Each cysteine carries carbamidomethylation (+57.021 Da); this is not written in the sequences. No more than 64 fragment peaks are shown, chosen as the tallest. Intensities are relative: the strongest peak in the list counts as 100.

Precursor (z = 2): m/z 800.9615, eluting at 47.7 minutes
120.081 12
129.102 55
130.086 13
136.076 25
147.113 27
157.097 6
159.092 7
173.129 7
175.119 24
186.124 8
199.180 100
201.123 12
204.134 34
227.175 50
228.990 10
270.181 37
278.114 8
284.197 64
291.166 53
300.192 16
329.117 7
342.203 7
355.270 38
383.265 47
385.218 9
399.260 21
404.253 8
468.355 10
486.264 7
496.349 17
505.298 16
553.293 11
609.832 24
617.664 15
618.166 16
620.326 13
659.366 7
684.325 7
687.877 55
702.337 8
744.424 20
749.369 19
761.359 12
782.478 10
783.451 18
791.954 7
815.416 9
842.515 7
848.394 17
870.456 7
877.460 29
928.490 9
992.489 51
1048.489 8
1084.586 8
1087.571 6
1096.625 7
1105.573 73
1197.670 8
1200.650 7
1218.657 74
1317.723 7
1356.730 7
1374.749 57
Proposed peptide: LIGVLLN[Deamidated]KEDTISGK
Confidence: 99%
Lower-ranked matches: none found
Mods: deamidation on N7; Explained intensity: 79%; Bonds covered: 14 of 14; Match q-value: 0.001; Residues the ladder does not order: none
Assignments:
120.081 12 unknown
129.102 55 y1-H2O
130.086 13 y1-NH3
136.076 25 unknown
147.113 27 y1
157.097 6 GV internal
159.092 7 unknown
173.129 7 IS-CO internal
175.119 24 unknown
186.124 8 y2-H2O
199.180 100 a2
201.123 12 IS internal
204.134 34 y2
227.175 50 b2
228.990 10 unknown
270.181 37 IGV internal
278.114 8 unknown
284.197 64 b3
291.166 53 y3
300.192 16 unknown
329.117 7 unknown
342.203 7 LLN[Deamidated] internal
355.270 38 a4
383.265 47 b4
385.218 9 unknown
399.260 21 unknown
404.253 8 y4
468.355 10 a5
486.264 7 unknown
496.349 17 b5
505.298 16 y5
553.293 11 y10^2+
609.832 24 y11^2+
617.664 15 unknown
618.166 16 unknown
620.326 13 y6
659.366 7 y12^2+
684.325 7 unknown
687.877 55 y13^2+
702.337 8 unknown
744.424 20 y14^2+
749.369 19 y7
761.359 12 unknown
782.478 10 unknown
783.451 18 unknown
791.954 7 prec-H2O^2+
815.416 9 unknown
842.515 7 unknown
848.394 17 unknown
870.456 7 unknown
877.460 29 y8
928.490 9 unknown
992.489 51 y9
1048.489 8 unknown
1084.586 8 unknown
1087.571 6 y10-H2O
1096.625 7 b10
1105.573 73 y10
1197.670 8 b11
1200.650 7 y11-H2O
1218.657 74 y11
1317.723 7 y12
1356.730 7 y13-H2O
1374.749 57 y13

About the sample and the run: The sample: organism: Metallosphaera javensis and Candidatus Micrarchaeota ARM-1; material: whole cells; treatment: co-culture with symbiont ARM-1. Proteolytic enzyme: trypsin. Peptides were fragmented with HCD and the spectra were recorded on Orbitrap Exploris 480.